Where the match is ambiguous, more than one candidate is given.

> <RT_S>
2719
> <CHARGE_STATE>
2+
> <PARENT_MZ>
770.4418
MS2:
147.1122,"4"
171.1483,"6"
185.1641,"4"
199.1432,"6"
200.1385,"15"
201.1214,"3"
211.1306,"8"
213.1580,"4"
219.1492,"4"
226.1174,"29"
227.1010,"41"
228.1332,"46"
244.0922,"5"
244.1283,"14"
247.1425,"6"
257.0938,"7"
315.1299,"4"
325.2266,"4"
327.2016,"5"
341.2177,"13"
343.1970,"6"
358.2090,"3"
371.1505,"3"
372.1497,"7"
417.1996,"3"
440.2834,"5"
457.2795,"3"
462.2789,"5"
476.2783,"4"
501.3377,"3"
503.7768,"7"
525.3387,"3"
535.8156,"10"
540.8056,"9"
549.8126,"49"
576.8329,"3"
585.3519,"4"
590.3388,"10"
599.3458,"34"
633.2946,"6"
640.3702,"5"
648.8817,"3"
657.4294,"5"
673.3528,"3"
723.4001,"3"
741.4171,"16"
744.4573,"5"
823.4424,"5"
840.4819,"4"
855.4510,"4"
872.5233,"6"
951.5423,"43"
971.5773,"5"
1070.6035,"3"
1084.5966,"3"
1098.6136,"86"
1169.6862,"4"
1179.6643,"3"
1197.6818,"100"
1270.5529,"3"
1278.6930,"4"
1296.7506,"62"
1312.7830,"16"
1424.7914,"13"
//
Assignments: 244.1283 -> y2 +QP, 343.1970 -> y3 +V, 325.2266 -> b3 +KPV, 525.3387 -> b5 +SL, 640.3702 -> b6 +D, 741.4171 -> b7 +T, 951.5423 -> b9 +PL, 476.2783 -> b9^2, 1098.6136 -> b10 +F, 549.8126 -> b10^2, 1197.6818 -> b11 +V, 599.3458 -> b11^2, 1296.7506 -> b12 +V, 648.8817 -> b12^2, 1424.7914 -> b13 +Q, 226.1174 -> y2-H2O, 227.1010 -> y2-NH3, 723.4001 -> b7-H2O, 540.8056 -> b10-H2O^2, 1179.6643 -> b11-H2O, 590.3388 -> b11-H2O^2, 1169.6862 -> a11, 171.1483 -> internal VV-CO, 199.1432 -> internal VV, 200.1385 -> internal VQ-CO, 201.1214 -> internal SL, 219.1492 -> internal FV-CO, 228.1332 -> internal VQ, 247.1425 -> internal FV, 327.2016 -> internal VVQ, 358.2090 -> internal PLF, 417.1996 -> internal SLDT, 457.2795 -> internal PLFV
Sequences that fit:
- KPVSLDTPLFVVQP [99%]
Chemical formula: C73H118N16O20
Theoretical neutral mass: 1538.8708 Da
Bonds covered: 9 of 13
Specificity: one end was not made by the enzyme
Order not shown by the fragments: K1-V3, S4-L5, P8-L9

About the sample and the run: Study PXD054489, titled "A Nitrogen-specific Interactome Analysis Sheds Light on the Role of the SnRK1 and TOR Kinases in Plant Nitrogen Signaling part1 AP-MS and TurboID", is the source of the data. The sample analysed here came from Arabidopsis thaliana. Sample conditions: strain: PSB-D cell culture; material: cell suspension culture cells. The digesting enzyme was trypsin. The mass spectrometer was Q Exactive.